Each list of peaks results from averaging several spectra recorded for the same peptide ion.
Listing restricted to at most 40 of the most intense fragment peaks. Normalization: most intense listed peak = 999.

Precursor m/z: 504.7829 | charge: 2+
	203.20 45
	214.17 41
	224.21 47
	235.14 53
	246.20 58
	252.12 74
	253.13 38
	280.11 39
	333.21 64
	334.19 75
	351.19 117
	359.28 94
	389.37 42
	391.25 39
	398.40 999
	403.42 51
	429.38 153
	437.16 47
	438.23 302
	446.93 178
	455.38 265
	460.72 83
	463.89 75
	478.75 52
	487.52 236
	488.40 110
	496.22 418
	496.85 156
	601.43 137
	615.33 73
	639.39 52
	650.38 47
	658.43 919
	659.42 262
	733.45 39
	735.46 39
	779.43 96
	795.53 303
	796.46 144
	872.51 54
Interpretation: VNHGLELAR, confident, 99%
Mods: none
Protein: Phospho-2-dehydro-3-deoxyheptonate aldolase, Trp-sensitive (aroH, P00887)
Residues: 118-126
Taxon: Escherichia coli
Order not fixed by the main ion series: L5-E6, A8-R9
Assignments: 214.17 (b2), 246.20 (y2), 333.21 (b3-H2O), 334.19 (b3-NH3), 351.19 (b3), 359.28 (y3), 391.25 (b4-NH3), 398.40 (y7^2), 455.38 (y8^2), 496.22 (prec-H2O^2), 601.43 (y5), 650.38 (b6), 658.43 (y6), 659.42 (y6 M+1), 735.46 (a7), 795.53 (y7), 796.46 (y7 M+1)

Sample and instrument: The sample originates from Escherichia coli. Spectra were acquired by HCD fragmentation. Fragment m/z values are accurate only to about 0.5.